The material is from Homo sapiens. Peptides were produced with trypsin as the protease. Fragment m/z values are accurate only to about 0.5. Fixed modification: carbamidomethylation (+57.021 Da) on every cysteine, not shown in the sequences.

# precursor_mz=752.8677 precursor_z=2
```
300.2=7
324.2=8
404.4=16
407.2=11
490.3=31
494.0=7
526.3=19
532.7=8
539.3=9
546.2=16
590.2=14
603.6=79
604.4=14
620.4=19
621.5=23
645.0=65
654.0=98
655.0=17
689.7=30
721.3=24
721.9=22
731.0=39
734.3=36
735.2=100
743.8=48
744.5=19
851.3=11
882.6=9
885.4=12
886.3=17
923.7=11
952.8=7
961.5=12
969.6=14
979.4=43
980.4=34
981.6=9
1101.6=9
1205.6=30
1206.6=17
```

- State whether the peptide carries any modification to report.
  Modifications to report: none.

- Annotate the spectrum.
  300.2,b3
404.4,y3
490.3,y8 2+
526.3,b5
603.6,y10 2+
620.4,y5
654.0,y11 2+
735.2,y6
743.8,prec-H2O 2+
882.6,y7
885.4,b8
961.5,y8-H2O
979.4,y8
980.4,y8 13C
1101.6,b10
1205.6,y10
1206.6,y10 13C

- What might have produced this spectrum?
  TPTPEPFDSETRK
Confidence: 99%

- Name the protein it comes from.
  Nuclear receptor-binding protein 2 (NRBP2, Q9NSY0), residues 409 to 421.

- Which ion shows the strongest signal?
  The annotation at m/z 735.2 is y6, which stands for the last 6 residues (DSETRK), charge 1+.

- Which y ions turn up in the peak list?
  y3, y5, y6, y7, y8, y10 and y11.

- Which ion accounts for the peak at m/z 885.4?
  m/z: 885.4 | Ion: b8 | Description: the first 8 residues (TPTPEPFD), charge 1+